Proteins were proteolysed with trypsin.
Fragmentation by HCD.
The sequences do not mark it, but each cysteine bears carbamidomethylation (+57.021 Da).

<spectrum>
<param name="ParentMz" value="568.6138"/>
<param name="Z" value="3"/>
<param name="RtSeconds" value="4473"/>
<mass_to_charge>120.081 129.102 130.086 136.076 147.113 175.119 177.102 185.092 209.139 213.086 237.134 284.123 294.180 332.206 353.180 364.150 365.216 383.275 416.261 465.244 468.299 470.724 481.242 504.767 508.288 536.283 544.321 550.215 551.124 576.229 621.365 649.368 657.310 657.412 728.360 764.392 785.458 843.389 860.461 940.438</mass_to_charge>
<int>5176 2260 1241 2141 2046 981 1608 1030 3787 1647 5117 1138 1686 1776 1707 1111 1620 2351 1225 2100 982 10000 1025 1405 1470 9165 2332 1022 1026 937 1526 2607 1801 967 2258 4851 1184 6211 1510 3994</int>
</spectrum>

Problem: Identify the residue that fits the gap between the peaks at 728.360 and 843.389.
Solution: Difference 115.029, in line with asparagine (N) with deamidation (residue mass 115.027).

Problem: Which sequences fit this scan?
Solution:
1) HVLDALDPN(+0.98)AYEAFK [99%]

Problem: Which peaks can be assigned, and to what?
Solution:
  147.113 y1 +K
  294.180 y2 +F
  365.216 y3 +A
  728.360 y6 +AYE
  843.389 y7 +N(+0.98)
  940.438 y8 +P
  470.724 y8++
  237.134 b2 +HV
  465.244 b4 +LD
  536.283 b5 +A
  649.368 b6 +L
  764.392 b7 +D
  129.102 y1-H2O
  130.086 y1-NH3
  332.206 b3-H2O
  209.139 a2
  508.288 a5
  185.092 internal DP-CO
  213.086 internal DP
  284.123 internal PN(+0.98)A
  364.150 internal AYE
  576.229 internal PN(+0.98)AYE
  120.081 imm(F)
  136.076 imm(Y)